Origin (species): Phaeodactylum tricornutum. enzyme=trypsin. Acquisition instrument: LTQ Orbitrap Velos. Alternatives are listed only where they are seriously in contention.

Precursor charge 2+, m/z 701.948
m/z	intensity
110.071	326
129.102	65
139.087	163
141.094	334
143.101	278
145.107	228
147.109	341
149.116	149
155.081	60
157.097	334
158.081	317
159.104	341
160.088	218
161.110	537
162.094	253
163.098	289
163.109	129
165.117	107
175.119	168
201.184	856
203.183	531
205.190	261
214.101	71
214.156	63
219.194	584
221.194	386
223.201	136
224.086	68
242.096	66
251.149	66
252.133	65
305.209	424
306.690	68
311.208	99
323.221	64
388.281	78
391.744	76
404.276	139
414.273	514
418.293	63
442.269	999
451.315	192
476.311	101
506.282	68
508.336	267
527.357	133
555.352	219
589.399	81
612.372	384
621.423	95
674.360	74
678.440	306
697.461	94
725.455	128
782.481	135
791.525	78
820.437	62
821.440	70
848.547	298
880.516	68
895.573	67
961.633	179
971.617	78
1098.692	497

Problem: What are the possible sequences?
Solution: {"[+304.2054]-HLGIGLGK[+304.2054]": "99%"}

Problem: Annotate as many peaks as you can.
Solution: 110.071 = imm H, 305.209 = whole tag, 391.744 = b_5²⁺, 414.273 = a_1, 442.269 = b_1, 451.315 = y_1, 508.336 = y_2, 527.357 = a_2, 555.352 = b_2, 612.372 = b_3, 621.423 = y_3, 678.440 = y_4, 697.461 = a_4, 725.455 = b_4, 782.481 = b_5, 791.525 = y_5, 848.547 = y_6, 895.573 = b_6, 961.633 = y_7

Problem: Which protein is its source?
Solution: ribose-phosphate diphosphokinase (PTTT1_LOCUS5190, A0A8J9X358), residues 10 to 17.

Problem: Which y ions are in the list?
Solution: y1, y2, y3, y4, y5, y6 and y7.

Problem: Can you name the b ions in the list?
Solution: b1, b2, b3, b4, b5 and b6.

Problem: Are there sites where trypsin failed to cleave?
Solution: Count: 0.